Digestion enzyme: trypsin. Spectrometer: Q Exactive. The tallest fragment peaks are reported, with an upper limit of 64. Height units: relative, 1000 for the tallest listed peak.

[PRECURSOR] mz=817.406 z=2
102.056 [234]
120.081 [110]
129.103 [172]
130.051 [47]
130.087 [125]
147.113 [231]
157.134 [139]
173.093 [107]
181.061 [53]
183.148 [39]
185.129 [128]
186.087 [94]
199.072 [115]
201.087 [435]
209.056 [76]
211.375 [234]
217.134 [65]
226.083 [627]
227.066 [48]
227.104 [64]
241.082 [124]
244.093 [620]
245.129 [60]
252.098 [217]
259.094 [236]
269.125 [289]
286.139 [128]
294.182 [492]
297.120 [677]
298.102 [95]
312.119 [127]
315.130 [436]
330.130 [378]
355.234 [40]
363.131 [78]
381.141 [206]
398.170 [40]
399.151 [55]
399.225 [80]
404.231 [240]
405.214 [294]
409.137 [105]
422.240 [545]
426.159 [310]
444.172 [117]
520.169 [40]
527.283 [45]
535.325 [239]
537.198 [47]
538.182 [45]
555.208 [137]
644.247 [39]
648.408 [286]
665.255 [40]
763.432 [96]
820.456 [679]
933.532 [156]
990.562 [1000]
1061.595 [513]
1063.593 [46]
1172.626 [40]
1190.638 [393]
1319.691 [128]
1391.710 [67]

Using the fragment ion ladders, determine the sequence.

The neutral mass of the precursor (m/z 817.406, 2+) is 1632.797 Da.

y ladder from the C-terminus, baseline water + proton = 19.018:
y1 147.113: +128.095 = K
y2 294.182: +147.069 = F
y3 422.240: +128.058 = Q
y4 535.325: +113.085 = L/I
y5 648.408: +113.083 = L/I
y6 763.432: +115.024 = D
y7 820.456: +57.024 = G
y8 933.532: +113.076 = L/I
y9 990.562: +57.030 = G
y10 1061.595: +71.033 = A
y11 1190.638: +129.043 = E
y12 1319.691: +129.053 = E
Delta mass, final y ion to intact peptide (MH+): 314.11 = an unassigned stretch

Stepping through the b ions from the N-terminus, beginning from a proton (1.007):
b2 244.093: +243.086 = a gap that fits D + Q, or E + N, or G + W (order open)
b3 315.130: +71.037 = A
b4 444.172: +129.042 = E
b6 644.247: +200.075 = a gap that fits A + E, or C + P (order open)

Partial sequence: <243.086>AEEAGLGDLLQFK. Read L as L or I.

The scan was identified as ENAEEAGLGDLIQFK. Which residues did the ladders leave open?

EN accounts for the 243.086 gap (calc. 243.086).
Its calculated mass is 1632.800 Da, and the precursor gives 1632.797.

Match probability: 0.99
Peak labels:
ion	m/z
y1	147.113
y2	294.182
y3	422.240
y4	535.325
y5	648.408
y6	763.432
y7	820.456
y8	933.532
y9	990.562
y10	1061.595
y11	1190.638
y12	1319.691
b2	244.093
b3	315.130
b4	444.172
b6	644.247
y1-H2O	129.103
y1-NH3	130.087
y3-H2O	404.231
y3-NH3	405.214
y11-H2O	1172.626
b2-H2O	226.083
b2-NH3	227.066
b3-H2O	297.120
b3-NH3	298.102
b4-H2O	426.159
b5-H2O	555.208
a1	102.056
internal AE-CO	173.093
internal NA	186.087
internal AE	201.087
internal EE-H2O	241.082
internal EE	259.094
internal LGD	286.139
internal AEE-H2O	312.119
internal AEE	330.130
internal LIQ	355.234
internal LGDL	399.225
immonium F	120.081